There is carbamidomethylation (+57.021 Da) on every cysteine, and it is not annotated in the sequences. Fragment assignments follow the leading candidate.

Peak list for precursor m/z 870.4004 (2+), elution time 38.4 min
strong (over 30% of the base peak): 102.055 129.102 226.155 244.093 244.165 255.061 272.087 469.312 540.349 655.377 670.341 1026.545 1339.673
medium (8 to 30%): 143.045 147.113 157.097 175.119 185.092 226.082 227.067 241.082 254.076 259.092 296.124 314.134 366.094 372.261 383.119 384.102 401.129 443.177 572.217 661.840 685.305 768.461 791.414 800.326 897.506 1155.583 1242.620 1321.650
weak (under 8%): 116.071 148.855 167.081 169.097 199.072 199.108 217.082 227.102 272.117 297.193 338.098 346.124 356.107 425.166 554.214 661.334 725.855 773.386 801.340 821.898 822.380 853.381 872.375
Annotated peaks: 147.113 = y1 +K, 244.165 = y2 +P, 372.261 = y3 +K, 469.312 = y4 +P, 540.349 = y5 +A, 655.377 = y6 +D, 768.461 = y7 +I, 897.506 = y8 +E, 1026.545 = y9 +E, 1155.583 = y10 +E, 1242.620 = y11 +S, 1339.673 = y12 +P, 670.341 = y12^2, 143.045 = b1 +[+27.9949]-N, 272.087 = b2 +E, 401.129 = b3 +E, 129.102 = y1-18, 226.155 = y2-18, 661.334 = y12-18^2, 725.855 = y13-18^2, 254.076 = b2-18, 255.061 = b2-17, 383.119 = b3-18, 384.102 = b3-17, 244.093 = a2, 157.097 = internal PS-28, 167.081 = internal PS-18, 169.097 = internal AP, 185.092 = internal PS, 199.072 = internal SE-18, 199.108 = internal EP-28, 217.082 = internal SE, 227.102 = internal EP, 241.082 = internal EE-18, 259.092 = internal EE, 296.124 = internal EPS-18, 297.193 = internal APK, 314.134 = internal EPS, 346.124 = internal SEE, 443.177 = internal EEPS, 572.217 = internal PSEEE, 685.305 = internal PSEEEI, 102.055 = imm(E), 661.840 = y12-18^2 isotope
Rank 1: [+27.9949]-NEEPSEEEIDAPKPK (40%)

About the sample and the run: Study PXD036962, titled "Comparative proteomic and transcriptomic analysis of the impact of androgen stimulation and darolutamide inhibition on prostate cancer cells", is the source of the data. Biological source: Homo sapiens. Sample details: strain: VCaP; material: prostate cancer cell line. Protein digestion was performed with trypsin. Which instrument and fragmentation? Q Exactive Plus and HCD.